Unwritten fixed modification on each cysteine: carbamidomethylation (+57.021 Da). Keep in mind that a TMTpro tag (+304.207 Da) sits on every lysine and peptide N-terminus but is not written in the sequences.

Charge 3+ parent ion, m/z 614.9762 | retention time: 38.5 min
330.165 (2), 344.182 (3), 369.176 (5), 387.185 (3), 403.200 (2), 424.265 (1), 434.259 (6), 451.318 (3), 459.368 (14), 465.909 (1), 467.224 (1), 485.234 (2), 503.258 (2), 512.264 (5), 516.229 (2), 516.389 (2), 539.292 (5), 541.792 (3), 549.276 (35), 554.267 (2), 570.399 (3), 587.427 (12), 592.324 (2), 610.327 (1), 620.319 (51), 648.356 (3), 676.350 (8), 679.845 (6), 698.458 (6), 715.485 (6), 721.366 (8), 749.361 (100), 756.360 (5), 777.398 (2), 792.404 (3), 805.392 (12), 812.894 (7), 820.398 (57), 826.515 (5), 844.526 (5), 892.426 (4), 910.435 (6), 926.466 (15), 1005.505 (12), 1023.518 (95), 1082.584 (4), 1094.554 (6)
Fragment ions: {"y4": 485.234, "y6 +RD": 756.360, "y8 +GI": 926.466, "y9 +P": 1023.518, "y9++": 512.264, "y10 +A": 1094.554, "b1 +E": 434.259, "b2 +D": 549.276, "b3 +A": 620.319, "b4 +E": 749.361, "b5 +A": 820.398, "b10++": 679.845, "b12++ +HE": 812.894, "y3-H2O": 330.165, "y4-H2O": 467.224, "y9-H2O": 1005.505, "y9-H2O++": 503.258, "a3": 592.324, "a4": 721.366, "a5": 792.404, "internal AEAP": 369.176, "internal PGIR": 424.265, "internal PGIRD": 539.292, "internal PGIRDH": 676.350}
Top hit: EDAEAPGIRDHESL (99%)
PTMs: only the fixed ones | Chemical formula: C71[13C]7H124N20[15N]2O29 | Backbone bonds with an ion: 9 of 13 | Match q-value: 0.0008 | Protein: Hepatoma-derived growth factor (HDGF, P51858) | Location: 227-240 | Protein's organism: Homo sapiens

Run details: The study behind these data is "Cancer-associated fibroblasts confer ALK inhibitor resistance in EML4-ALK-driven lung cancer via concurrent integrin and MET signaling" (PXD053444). Sample organism: Homo sapiens. Conditions of this sample: run type: fraction series; extract: whole proteome (no phospho-enrichment); tmt channels: vehicle (DMSO) or ALK inhibitor (AL1), monoculture or coculture with fibroblasts, 4 replicates each; fraction: 19. The peptides come from proteins digested with trypsin. Which instrument? Q Exactive.